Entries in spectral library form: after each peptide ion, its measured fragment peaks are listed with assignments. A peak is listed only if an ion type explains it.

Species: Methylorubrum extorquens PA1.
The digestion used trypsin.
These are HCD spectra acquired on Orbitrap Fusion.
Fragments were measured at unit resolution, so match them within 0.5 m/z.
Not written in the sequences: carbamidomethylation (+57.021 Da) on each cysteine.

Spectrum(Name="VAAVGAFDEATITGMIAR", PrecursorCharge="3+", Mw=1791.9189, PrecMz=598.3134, peaks=[(120.18,161,"imm. F"),(143.24,144,"a_2"),(171.15,331,"b_2"),(175.08,113,"y_1"),(451.37,79,"b_6-H2O"),(490.41,148,"y_4"),(547.39,802,"y_5"),(648.38,999,"y_6"),(649.33,88,"y_6 isotope"),(761.57,417,"y_7"),(862.62,188,"y_8")])
Assignment confidence: almost certain

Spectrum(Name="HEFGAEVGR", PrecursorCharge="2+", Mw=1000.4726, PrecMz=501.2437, peaks=[(175.20,93,"y_1"),(215.22,44,"y_2-NH3"),(232.20,47,"y_2"),(239.06,356,"a_2"),(249.05,250,"b_2-H2O"),(267.05,631,"b_2"),(331.17,140,"y_3"),(396.15,211,"b_3-H2O"),(442.26,117,"y_4-H2O"),(460.26,58,"y_4"),(471.25,32,"b_4"),(492.41,167,"p-H2O^2+"),(531.43,39,"y_5"),(588.38,315,"y_6"),(589.44,76,"y_6 isotope"),(671.42,73,"b_6"),(735.40,999,"y_7"),(736.40,306,"y_7 isotope"),(864.52,474,"y_8"),(865.55,110,"y_8 isotope")])
Assignment confidence: almost certain

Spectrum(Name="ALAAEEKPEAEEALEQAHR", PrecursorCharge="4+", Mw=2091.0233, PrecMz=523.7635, peaks=[(157.12,999,"a_2 or y_1-H2O"),(175.11,163,"y_1"),(185.16,636,"b_2"),(192.17,70,"y_3^2+"),(377.27,139,"y_6^2+"),(383.17,176,"y_3"),(505.80,63,"b_10^2+"),(511.39,210,"y_4"),(512.34,86,"y_4 isotope"),(613.24,519,"y_16^3+"),(622.29,102,"y_5-H2O"),(636.99,699,"y_17^3+"),(640.31,395,"y_5"),(641.47,130,"y_5 isotope"),(690.47,383,"y_12^2+"),(810.53,72,"b_8"),(819.10,67,"y_14^2+"),(824.55,77,"y_7")])
Assignment confidence: almost certain

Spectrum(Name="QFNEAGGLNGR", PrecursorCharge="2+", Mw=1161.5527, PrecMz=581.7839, peaks=[(175.11,115,"y_1"),(248.09,173,"a_2"),(258.08,155,"b_2-H2O"),(276.10,88,"b_2"),(372.25,44,"b_3-H2O"),(373.12,186,"b_3-NH3"),(374.15,40,"b_3-NH3 isotope"),(390.20,46,"b_3"),(459.14,55,"y_4"),(501.22,111,"b_4-H2O"),(502.25,140,"b_4-NH3"),(516.28,148,"y_5"),(572.67,754,"p-H2O^2+"),(573.31,999,"y_6"),(574.21,164,"y_6 isotope"),(644.40,516,"y_7"),(645.48,110,"y_7 isotope"),(755.49,57,"y_8-H2O"),(773.47,160,"y_8"),(870.47,42,"y_9-NH3"),(887.57,333,"y_9"),(888.48,130,"y_9 isotope"),(903.42,43,"a_9"),(1034.55,69,"y_10")])
Assignment confidence: almost certain